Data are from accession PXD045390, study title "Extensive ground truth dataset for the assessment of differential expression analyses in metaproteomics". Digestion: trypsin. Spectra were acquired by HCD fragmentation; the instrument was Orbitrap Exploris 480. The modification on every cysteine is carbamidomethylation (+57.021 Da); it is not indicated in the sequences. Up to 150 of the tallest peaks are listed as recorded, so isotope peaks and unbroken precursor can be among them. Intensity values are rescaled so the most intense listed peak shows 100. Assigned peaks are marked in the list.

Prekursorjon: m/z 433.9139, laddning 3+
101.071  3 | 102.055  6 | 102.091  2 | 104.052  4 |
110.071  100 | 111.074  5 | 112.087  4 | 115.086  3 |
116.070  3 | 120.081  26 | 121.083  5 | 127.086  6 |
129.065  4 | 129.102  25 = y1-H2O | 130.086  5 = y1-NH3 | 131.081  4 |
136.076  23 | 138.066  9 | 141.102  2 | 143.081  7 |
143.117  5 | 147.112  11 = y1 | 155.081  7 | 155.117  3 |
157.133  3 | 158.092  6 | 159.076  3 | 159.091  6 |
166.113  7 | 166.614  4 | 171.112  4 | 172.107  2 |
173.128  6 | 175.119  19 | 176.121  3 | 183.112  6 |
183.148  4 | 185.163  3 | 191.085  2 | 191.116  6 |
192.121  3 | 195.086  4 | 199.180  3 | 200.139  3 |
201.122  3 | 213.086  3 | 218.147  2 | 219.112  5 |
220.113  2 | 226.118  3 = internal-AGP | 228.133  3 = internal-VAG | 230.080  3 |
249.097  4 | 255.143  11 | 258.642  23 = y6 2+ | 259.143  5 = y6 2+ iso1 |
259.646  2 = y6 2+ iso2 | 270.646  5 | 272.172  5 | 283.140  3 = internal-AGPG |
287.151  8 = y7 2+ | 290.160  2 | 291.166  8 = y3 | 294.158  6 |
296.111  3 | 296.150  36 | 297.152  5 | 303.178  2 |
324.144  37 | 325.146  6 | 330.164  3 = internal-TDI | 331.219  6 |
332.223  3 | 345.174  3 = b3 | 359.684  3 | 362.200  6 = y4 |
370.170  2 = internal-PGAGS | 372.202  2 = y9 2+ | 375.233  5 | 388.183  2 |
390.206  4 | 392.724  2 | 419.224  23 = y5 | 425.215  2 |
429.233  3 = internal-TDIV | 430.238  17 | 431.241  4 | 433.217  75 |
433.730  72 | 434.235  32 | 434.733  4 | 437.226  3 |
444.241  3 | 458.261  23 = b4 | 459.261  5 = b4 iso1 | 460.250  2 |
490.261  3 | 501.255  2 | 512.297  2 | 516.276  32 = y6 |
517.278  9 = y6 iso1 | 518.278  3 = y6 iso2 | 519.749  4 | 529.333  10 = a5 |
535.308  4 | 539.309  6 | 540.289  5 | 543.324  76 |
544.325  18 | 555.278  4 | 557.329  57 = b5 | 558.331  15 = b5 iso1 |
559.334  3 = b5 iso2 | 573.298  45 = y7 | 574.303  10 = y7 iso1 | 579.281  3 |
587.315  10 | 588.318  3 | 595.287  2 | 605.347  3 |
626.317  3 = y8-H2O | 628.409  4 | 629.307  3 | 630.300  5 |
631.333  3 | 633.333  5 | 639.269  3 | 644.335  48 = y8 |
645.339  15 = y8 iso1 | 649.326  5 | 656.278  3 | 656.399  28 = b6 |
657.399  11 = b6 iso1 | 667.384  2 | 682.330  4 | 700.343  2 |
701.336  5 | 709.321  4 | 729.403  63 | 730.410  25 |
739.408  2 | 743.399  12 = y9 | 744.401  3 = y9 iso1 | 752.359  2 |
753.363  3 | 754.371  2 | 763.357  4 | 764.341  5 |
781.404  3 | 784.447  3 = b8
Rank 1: KTDIVVAGPGAGSK
Certainty: 99%
PTMs: none
Elemental formula: C56H98N16O19
Theoretical neutral mass: 1298.7194 Da
Mass error: +0.3 ppm
Share of listed intensity explained: 32%
Bonds covered: 10 of 13
Precursor neutral mass: 1298.720 Da
Stretches of unproven order: K1-D3, G12-S13
Probably co-isolated: HWLASPR (2+, m/z 433.74): 175.119 is y1, 272.172 is y2, 324.144 is b2, 430.238 is y4, 437.226 is b3, 543.324 is y5, 729.403 is y6